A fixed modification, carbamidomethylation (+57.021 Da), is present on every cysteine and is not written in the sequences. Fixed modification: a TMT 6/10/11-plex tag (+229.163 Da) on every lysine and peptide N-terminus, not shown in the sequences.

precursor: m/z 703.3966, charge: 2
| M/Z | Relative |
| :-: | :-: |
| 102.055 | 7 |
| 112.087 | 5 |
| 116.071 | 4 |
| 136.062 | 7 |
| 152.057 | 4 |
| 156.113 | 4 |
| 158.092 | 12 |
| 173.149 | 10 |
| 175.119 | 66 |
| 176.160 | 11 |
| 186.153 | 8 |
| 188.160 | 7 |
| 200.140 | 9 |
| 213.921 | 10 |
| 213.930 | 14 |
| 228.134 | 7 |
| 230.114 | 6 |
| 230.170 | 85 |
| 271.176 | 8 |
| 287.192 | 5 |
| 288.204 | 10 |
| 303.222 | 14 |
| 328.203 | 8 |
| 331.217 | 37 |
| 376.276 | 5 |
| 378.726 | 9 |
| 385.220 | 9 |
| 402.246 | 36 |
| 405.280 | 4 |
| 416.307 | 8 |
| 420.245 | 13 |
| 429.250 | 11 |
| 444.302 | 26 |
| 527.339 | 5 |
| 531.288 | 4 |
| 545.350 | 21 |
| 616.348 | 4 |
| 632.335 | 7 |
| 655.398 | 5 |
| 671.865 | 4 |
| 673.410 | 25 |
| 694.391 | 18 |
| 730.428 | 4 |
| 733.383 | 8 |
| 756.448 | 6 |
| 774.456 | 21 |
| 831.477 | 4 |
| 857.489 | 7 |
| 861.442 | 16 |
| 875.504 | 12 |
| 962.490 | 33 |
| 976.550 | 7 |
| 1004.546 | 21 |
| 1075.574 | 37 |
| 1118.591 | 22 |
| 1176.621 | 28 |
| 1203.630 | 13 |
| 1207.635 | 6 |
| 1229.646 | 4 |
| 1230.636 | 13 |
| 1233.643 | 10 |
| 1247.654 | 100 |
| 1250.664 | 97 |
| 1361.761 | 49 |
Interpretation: TLTQTTENLR (high)
Elemental formula: C56[13C]4H105N16[15N]O21
Calculated monoisotopic mass: 1404.7775 Da
Precursor error: +0.8 ppm
Species: Homo sapiens
Residues whose order the peaks leave open: none
What each peak is: imm. E (102.055); imm. R-NH3 (112.087); y_1-NH3+ (158.092); y_1+ (175.119); int NL-CO (200.140); int NL (228.134); int TQ (230.114); cleaved tag (230.170); y_2-NH3+ (271.176); y_2+ (288.204); a_1+ (303.222); b_1+ (331.217); y_3-NH3+ (385.220); y_3+ (402.246); a_2+ (416.307); b_2+ (444.302); b_3-H2O+ (527.339); y_4+ (531.288); b_3+ (545.350); y_5+ (632.335); b_4-H2O+ (655.398); b_4+ (673.410); p-H2O++ (694.391); y_6+ (733.383); b_5-H2O+ (756.448); b_5+ (774.456); b_6-H2O+ (857.489); y_7+ (861.442); b_6+ (875.504); y_8+ (962.490); a_7+ (976.550); b_7+ (1004.546); y_9+ (1075.574); b_8+ (1118.591)

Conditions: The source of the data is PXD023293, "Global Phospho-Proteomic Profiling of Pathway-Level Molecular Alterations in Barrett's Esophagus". Derived from Homo sapiens. Sample conditions: material: esophageal biopsy; multiplexed: Barrett's esophagus, paired adjacent normal and non-Barrett's control biopsies. Peptides were produced with trypsin as the protease. Acquisition was done on Q Exactive HF-X. The peak lists were processed by MaxQuant, which moves fragments of known charge to their 1+ m/z.